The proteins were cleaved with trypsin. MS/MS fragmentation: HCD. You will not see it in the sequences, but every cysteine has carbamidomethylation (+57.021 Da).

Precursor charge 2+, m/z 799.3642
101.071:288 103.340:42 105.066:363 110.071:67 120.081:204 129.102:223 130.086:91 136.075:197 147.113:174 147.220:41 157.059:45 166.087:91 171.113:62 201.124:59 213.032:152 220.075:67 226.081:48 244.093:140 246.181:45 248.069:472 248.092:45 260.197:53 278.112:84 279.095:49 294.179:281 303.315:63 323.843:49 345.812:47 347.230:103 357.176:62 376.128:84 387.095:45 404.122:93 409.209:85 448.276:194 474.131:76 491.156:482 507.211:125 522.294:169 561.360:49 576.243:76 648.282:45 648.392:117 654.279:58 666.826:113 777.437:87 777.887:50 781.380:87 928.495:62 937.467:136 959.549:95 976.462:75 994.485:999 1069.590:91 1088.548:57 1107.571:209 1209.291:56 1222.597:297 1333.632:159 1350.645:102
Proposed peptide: SCQDIGCESLTSLK (very high)
Formula: C63H108N18O26S2; Theoretical neutral mass: 1596.7124 Da; Backbone bonds with an ion: 12 of 13; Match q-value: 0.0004; Measured neutral mass: 1596.714 Da; Termini: one end was not made by the enzyme
Assignments: 994.49: y(9) | 491.16: b(4) | 248.07: b(2) | 1222.60: y(11) | 101.07: Imm-Q | 129.10: y(1)-H2O | 1107.57: y(10) | 448.28: y(4) | 147.11: y(1) | 1333.63: y(12)-NH3 | 244.09: internal-QD | 937.47: y(8) | 648.39: y(6) | 666.83: y(12)-H2O²⁺ | 347.23: y(3) | 1350.65: y(12) | 404.12: internal-CQD | 130.09: y(1)-NH3 | 777.44: y(7) | 376.13: b(3) | 474.13: b(4)-NH3 | 220.08: a(2) | 171.11: internal-IG | 357.18: internal-QDI | 201.12: internal-SL | 260.20: y(2) | 561.36: y(5)